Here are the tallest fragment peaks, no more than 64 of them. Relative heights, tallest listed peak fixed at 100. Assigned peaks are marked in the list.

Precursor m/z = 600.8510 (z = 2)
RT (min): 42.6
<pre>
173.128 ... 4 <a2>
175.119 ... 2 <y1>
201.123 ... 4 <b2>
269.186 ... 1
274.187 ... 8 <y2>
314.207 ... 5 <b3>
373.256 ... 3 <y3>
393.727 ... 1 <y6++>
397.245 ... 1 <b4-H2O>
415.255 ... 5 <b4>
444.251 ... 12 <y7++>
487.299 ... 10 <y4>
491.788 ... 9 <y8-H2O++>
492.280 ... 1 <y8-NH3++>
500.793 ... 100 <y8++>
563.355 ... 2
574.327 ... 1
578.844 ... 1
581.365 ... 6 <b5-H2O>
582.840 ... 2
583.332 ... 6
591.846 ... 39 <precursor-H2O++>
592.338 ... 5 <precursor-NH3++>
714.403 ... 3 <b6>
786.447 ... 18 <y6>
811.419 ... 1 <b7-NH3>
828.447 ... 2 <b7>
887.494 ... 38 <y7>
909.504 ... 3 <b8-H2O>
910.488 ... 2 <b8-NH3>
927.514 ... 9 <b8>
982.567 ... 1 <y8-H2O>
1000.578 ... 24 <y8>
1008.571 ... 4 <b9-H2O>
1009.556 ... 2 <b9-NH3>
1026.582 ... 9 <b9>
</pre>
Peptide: SILTK(+56.03)DNVVR - 45%
Precursor neutral mass: 1199.687 Da

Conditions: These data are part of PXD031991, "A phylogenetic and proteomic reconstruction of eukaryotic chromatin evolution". Conditions of this sample: organism: Acanthamoeba castellanii; extract: acid-extracted histones. Digestion of the proteins employed trypsin. Mass spectrometer Orbitrap Fusion Lumos, fragmentation CID.